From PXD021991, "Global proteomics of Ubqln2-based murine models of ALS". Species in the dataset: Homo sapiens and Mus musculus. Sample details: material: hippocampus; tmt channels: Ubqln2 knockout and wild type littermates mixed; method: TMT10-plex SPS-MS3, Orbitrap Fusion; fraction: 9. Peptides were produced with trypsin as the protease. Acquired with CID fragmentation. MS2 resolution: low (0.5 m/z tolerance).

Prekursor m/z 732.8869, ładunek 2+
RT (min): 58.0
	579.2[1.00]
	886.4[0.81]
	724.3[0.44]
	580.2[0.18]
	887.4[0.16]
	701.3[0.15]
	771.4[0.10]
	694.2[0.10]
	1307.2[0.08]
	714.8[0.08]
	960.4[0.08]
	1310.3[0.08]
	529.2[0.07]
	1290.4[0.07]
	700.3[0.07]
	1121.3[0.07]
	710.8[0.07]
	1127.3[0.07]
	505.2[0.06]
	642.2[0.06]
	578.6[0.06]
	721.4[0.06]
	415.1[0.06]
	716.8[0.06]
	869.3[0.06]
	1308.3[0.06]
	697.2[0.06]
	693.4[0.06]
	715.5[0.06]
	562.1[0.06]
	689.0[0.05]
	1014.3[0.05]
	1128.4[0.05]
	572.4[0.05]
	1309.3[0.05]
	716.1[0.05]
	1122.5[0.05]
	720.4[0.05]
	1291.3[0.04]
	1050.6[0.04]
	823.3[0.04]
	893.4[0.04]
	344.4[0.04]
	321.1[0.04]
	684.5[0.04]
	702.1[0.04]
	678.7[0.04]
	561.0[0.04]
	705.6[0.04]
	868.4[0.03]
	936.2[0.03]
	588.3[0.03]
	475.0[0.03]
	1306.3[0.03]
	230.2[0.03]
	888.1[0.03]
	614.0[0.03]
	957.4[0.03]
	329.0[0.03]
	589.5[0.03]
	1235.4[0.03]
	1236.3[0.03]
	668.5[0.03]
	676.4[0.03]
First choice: [TMT6plex]-NANIEDAGIYR (very strong, 99%)
Mods: a TMT 6/10/11-plex tag on the N-terminus
Formula: C60[13C]4H102N17[15N]O21
Calculated monoisotopic mass: 1463.7571 Da
Intensity explained: 57%
Neutral mass: 1463.759 Da
Peptide ends: one end was not made by the enzyme
Identified fragments: y5 (579.2), b6 (886.4), y5 iso1 (580.2), b6 iso1 (887.4), b5 (771.4), y6 (694.2), b3 (529.2), b10 (1290.4), y10 (1121.3), b9 (1127.3), b4 (642.2), b2 (415.1), b6-NH3 (869.3), y5-NH3 (562.1), b8 (1014.3), b9 iso1 (1128.4), y10 iso1 (1122.5), b10 iso1 (1291.3), y7 (823.3), y2-NH3 (321.1), y8 (936.2), b7 (957.4)